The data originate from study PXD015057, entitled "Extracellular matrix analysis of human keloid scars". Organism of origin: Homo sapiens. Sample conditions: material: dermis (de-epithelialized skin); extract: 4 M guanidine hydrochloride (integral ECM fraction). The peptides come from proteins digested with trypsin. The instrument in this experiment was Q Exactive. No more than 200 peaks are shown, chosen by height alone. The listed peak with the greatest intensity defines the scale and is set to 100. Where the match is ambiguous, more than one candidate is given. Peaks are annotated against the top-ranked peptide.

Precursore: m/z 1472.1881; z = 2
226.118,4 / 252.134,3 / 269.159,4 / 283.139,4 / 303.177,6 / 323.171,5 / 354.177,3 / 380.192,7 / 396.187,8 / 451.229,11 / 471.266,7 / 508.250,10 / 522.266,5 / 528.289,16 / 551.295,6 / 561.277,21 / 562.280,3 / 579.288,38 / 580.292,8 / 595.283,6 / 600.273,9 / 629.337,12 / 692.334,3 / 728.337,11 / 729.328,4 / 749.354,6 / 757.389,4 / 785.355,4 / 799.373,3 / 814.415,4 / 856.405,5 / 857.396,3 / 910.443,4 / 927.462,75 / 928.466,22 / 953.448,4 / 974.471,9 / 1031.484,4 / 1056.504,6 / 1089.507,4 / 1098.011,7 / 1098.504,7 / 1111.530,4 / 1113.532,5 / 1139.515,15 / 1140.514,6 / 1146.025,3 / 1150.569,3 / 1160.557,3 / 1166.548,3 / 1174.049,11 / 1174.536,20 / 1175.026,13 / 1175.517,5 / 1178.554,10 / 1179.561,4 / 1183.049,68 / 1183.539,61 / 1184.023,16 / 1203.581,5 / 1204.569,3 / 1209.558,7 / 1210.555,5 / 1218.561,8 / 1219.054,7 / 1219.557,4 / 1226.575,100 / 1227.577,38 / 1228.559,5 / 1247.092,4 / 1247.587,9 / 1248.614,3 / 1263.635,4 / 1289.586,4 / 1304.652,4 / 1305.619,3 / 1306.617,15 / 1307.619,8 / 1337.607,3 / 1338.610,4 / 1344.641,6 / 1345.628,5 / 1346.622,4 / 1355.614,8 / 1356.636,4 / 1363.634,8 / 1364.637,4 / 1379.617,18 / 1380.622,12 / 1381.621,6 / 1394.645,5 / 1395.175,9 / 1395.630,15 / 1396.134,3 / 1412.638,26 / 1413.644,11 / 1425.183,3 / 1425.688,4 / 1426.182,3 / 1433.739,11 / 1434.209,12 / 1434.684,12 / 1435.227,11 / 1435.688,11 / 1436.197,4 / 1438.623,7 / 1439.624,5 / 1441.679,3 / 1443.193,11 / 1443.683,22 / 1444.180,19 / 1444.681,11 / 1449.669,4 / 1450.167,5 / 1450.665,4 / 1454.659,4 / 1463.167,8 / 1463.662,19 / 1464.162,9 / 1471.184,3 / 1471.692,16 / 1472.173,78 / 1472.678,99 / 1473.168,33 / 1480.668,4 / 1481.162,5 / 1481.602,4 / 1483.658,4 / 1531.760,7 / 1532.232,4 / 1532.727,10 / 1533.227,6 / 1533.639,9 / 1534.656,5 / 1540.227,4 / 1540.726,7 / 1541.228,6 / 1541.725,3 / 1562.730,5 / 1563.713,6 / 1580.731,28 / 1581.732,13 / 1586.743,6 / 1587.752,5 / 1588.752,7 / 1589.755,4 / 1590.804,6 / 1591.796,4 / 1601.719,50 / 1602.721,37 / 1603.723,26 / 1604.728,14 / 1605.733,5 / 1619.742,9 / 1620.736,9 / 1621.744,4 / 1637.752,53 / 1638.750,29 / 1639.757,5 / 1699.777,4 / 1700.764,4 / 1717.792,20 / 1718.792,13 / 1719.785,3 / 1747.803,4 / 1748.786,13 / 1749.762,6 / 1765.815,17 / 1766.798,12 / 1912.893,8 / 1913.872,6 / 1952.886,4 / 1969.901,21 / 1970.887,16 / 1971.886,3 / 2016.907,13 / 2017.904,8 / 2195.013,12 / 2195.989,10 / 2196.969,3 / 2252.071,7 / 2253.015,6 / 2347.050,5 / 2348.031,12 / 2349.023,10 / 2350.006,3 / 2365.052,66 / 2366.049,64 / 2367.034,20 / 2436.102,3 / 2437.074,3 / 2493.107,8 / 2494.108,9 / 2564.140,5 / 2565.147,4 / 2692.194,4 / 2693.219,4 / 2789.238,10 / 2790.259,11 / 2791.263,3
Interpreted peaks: 226.118 internal PQ | 252.134 b3 | 283.139 internal GPQ | 303.177 y3 | 323.171 internal PPGA | 354.177 internal QGPA | 380.192 b5 | 396.187 internal P[+15.9949]GPQ | 451.229 b6 | 471.266 y5 | 508.250 b7 | 528.289 y6 | 551.295 a8 | 561.277 b8-H2O | 562.280 b8-H2O 13C | 579.288 b8 | 580.292 b8 13C | 600.273 internal P[+15.9949]GPQGF | 629.337 y7 | 692.334 b9 | 749.354 b10 | 757.389 y8 | 814.415 y9 | 910.443 y10-NH3 | 927.462 y10 | 928.466 y10 13C | 974.471 b12 | 1031.484 b13 | 1056.504 y11 | 1089.507 y23-NH3(2+) | 1098.011 y23(2+) | 1098.504 y23(2+) 13C | 1113.532 y12 | 1150.569 a14 | 1160.557 b14-H2O | 1174.049 y25-H2O(2+) | 1174.536 y25-NH3(2+) | 1178.554 b14 | 1179.561 b14 13C | 1183.049 y25(2+) | 1209.558 y13-NH3 | 1210.555 y13-NH3 13C | 1218.561 y26(2+) | 1219.054 y26(2+) 13C | 1219.557 y26(2+) 13C2 | 1226.575 y13 | 1227.577 y13 13C | 1289.586 b15-NH3 | 1306.617 b15 | 1307.619 b15 13C | 1337.607 y14-H2O | 1338.610 y14-NH3 | 1345.628 b16-H2O | 1346.622 b16-H2O 13C | 1355.614 y14 | 1363.634 b16 | 1364.637 b16 13C | 1394.645 y15-H2O | 1395.630 y15-NH3 | 1412.638 y15 | 1413.644 y15 13C | 1434.684 y32-H2O(2+) | 1443.683 y32(2+) | 1444.180 y32(2+) 13C | 1444.681 y32(2+) 13C2 | 1463.167 precursor-H2O(2+) | 1463.662 precursor-NH3(2+) | 1464.162 precursor-NH3(2+) 13C | 1483.658 y16 | 1562.730 y17-H2O | 1563.713 y17-NH3 | 1580.731 y17 | 1581.732 y17 13C | 1588.752 b19 | 1589.755 b19 13C | 1619.742 y18-H2O | 1620.736 y18-H2O 13C | 1621.744 y18-H2O 13C2 | 1637.752 y18 | 1638.750 y18 13C | 1639.757 y18 13C2 | 1699.777 b20-H2O | 1717.792 b20 | 1718.792 b20 13C | 1719.785 b20 13C2 | 1747.803 y19-H2O | 1748.786 y19-NH3 | 1765.815 y19 | 1912.893 y20 | 1952.886 y21-NH3 | 1969.901 y21 | 2016.907 b23 | 2017.904 b23 13C | 2195.013 y23 | 2347.050 y25-H2O | 2348.031 y25-NH3 | 2349.023 y25-NH3 13C | 2365.052 y25 | 2366.049 y25 13C | 2367.034 y25 13C2 | 2436.102 y26 | 2493.107 y27 | 2494.108 y27 13C | 2564.140 y28 | 2565.147 y28 13C | 2692.194 y30 | 2693.219 y30 13C
Best hit: GPPGAAGAP[+15.9949]GPQGFQGPAGEP[+15.9949]GEP[+15.9949]GQTGPAGAR
Conf.: 0.75
Neutral mass: 2942.362 Da